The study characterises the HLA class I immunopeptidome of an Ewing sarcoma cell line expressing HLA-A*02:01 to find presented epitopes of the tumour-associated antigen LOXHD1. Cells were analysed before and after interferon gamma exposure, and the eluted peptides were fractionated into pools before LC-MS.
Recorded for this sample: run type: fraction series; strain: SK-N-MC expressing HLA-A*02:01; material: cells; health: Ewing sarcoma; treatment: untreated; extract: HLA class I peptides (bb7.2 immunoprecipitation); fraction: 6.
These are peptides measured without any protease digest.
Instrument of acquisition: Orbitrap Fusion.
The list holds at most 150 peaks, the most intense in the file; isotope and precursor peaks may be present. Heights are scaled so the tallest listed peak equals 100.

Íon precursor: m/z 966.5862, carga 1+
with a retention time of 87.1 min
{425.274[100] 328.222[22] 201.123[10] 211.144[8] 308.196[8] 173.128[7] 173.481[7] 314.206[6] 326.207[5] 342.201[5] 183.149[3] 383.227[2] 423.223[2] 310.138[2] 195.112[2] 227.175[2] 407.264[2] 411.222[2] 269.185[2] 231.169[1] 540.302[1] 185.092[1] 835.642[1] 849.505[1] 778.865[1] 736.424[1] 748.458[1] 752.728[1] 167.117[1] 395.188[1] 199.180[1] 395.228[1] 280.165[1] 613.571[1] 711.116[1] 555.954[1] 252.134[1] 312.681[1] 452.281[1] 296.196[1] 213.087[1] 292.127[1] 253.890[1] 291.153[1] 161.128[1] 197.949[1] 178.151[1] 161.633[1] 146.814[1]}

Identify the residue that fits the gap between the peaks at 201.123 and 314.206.
Difference 113.083, in line with leucine or isoleucine (L/I) (residue mass 113.084).

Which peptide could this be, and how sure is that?
TVILDPPLV (99%)

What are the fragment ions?
231.169,y2
328.222,y3
425.274,y4
540.302,y5
201.123,b2
314.206,b3
736.424,b7
849.505,b8
407.264,y4-H2O
748.458,y7-H2O
173.128,a2
167.117,internal PP-CO
183.149,internal PL-CO
185.092,internal DP-CO
195.112,internal PP
199.180,internal IL-CO
211.144,internal PL
213.087,internal DP
227.175,internal IL
308.196,internal PPL
310.138,internal DPP
342.201,internal ILD
423.223,internal LDPP

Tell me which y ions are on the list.
y2, y3, y4 and y5.

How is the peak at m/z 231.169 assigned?
The peak at m/z 231.169 is assigned to y2, which represents the last 2 residues (LV), charge 1+.

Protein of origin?
Calsyntenin-2 (CLSTN2, Q9H4D0), residues 58 to 66.

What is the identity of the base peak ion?
Identity of m/z 425.274: y4 - the last 4 residues (PPLV), charge 1+.